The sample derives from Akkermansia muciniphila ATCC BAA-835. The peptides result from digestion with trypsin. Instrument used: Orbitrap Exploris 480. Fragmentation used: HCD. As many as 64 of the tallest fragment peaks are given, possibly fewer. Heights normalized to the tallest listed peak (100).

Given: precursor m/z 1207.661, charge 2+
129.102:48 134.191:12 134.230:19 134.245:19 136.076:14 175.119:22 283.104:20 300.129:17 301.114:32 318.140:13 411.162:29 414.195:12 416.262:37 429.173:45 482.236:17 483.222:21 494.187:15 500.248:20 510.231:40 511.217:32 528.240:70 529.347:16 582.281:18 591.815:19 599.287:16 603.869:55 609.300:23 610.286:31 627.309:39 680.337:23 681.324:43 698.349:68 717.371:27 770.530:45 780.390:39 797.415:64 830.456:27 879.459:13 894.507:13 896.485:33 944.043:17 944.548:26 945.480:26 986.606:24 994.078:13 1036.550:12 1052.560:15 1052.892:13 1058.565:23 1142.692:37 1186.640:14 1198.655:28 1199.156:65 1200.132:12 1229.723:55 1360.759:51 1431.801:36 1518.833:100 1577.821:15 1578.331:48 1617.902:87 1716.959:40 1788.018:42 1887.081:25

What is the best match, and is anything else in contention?
EGNQVVAVVSAMSGVTDKLIGLAR 0.99

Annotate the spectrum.
175.119 y1+ | 283.104 b3-H2O+ | 300.129 int. GNQ | 301.114 b3+ | 411.162 b4-H2O+ | 416.262 y4+ | 429.173 b4+ | 500.248 a5+ | 510.231 b5-H2O+ | 511.217 b5-NH3+ | 528.240 b5+ | 529.347 y5+ | 609.300 b6-H2O+ | 610.286 b6-NH3+ | 627.309 b6+ | 680.337 b7-H2O+ | 681.324 b7-NH3+ | 698.349 b7+ | 770.530 y7+ | 780.390 b8-NH3+ | 797.415 b8+ | 879.459 b9-NH3+ | 894.507 y18++ | 896.485 b9+ | 944.043 y19++ | 944.548 y19++ 13C | 986.606 y9+ | 1036.550 b11-H2O+ | 1142.692 y11+ | 1198.655 prec-H2O++ | 1199.156 prec-NH3++ | 1229.723 y12+ | 1360.759 y13+ | 1431.801 y14+ | 1518.833 y15+ | 1617.902 y16+ | 1716.959 y17+ | 1788.018 y18+ | 1887.081 y19+

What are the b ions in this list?
b3, b4, b5, b6, b7, b8 and b9.

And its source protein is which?
Aspartokinase (Amuc_1965, B2UNR2), residues 32 to 55.

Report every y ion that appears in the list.
y1, y4, y5, y7, y9, y11, y12, y13, y14, y15, y16, y17, y18 and y19.

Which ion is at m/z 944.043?
That's y19++ at m/z 944.043, in other words the last 19 residues (VAVVSAMSGVTDKLIGLAR), charge 2+.